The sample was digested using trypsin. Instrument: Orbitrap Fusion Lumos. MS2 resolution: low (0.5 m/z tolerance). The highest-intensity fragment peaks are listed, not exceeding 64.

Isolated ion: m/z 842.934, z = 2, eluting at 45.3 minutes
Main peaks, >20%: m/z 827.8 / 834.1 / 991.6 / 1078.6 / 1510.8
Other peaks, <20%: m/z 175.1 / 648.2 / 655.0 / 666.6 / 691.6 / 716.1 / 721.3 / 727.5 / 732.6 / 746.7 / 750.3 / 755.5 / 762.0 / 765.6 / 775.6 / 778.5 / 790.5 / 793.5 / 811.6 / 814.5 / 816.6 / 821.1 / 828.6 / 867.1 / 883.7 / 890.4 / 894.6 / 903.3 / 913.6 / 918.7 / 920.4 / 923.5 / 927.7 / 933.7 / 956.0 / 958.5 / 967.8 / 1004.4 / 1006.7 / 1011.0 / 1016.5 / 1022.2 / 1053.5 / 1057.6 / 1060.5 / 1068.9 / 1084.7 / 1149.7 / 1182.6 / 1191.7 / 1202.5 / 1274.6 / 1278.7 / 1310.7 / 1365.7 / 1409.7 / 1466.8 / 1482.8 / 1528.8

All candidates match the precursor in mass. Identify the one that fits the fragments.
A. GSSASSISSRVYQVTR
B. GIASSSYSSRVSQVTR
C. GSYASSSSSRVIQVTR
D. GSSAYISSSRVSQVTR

A, that is, GSSASSISSRVYQVTR. Number of matched b and y ions: 13 for A, 8 for B, 9 for C and 10 for D.

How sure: 99%
Peak annotations:
y1 175.1
y13++ 727.5
y14-H2O++ 762.0
y6 765.6
y15++ 814.5
precursor-H2O++ 834.1
b10 920.4
y8-NH3 or a11 991.6
y9-NH3 1078.6
b12 1182.6
y10-NH3 1191.7
y11-NH3 1278.7
b13 1310.7
y12-NH3 1365.7
b14 1409.7
a15 1482.8
b15 1510.8